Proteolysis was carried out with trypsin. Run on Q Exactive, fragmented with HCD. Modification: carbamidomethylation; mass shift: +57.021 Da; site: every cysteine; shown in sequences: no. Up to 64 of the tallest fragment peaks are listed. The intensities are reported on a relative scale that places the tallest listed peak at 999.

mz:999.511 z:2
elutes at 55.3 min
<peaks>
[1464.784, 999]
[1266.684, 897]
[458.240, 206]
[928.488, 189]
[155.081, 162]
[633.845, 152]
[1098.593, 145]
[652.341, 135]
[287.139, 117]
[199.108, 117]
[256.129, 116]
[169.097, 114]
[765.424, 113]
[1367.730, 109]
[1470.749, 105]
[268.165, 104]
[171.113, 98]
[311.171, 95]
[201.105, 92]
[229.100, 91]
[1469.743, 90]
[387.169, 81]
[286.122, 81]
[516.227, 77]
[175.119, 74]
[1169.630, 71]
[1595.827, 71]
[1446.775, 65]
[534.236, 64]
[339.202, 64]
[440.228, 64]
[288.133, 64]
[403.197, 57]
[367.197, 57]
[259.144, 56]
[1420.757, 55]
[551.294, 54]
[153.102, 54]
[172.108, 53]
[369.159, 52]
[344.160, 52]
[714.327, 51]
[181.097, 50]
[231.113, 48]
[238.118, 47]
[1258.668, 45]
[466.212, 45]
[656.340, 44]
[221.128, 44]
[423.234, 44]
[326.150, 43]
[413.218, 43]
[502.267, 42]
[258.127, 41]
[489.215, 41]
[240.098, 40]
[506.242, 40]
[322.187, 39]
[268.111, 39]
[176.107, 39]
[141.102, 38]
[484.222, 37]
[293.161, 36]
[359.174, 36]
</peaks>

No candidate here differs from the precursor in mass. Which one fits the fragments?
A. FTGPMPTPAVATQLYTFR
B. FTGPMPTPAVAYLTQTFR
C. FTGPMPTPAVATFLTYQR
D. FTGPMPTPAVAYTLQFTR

B, FTGPMPTPAVAYLTQTFR. Matching the b and y ions to the spectrum gives 13 for A, 16 for B, 11 for C and 14 for D.

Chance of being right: 0.99
Labelled peaks:
m/z 141.102: int. PA-CO
m/z 155.081: int. GP
m/z 169.097: int. PA
m/z 171.113: int. AV
m/z 175.119: y1
m/z 181.097: int. PT-H2O
m/z 199.108: int. PT
m/z 201.105: int. PM-CO
m/z 221.128: a2
m/z 229.100: int. PM
m/z 231.113: b2-H2O
m/z 238.118: int. TGP-H2O
m/z 256.129: int. TGP
m/z 268.165: int. PAV
m/z 286.122: int. GPM
m/z 288.133: b3-H2O
m/z 322.187: y2
m/z 339.202: int. PAVA
m/z 367.197: int. PTPA
m/z 387.169: int. TGPM
m/z 403.197: b4
m/z 423.234: y3
m/z 502.267: int. PAVAY
m/z 506.242: a5
m/z 516.227: b5-H2O
m/z 534.236: b5
m/z 551.294: y4
m/z 633.845: y11 2+
m/z 652.341: y5
m/z 714.327: b7-H2O
m/z 765.424: y6
m/z 928.488: y7
m/z 1098.593: y9
m/z 1169.630: y10
m/z 1266.684: y11
m/z 1367.730: y12
m/z 1446.775: y13-H2O
m/z 1464.784: y13
m/z 1595.827: y14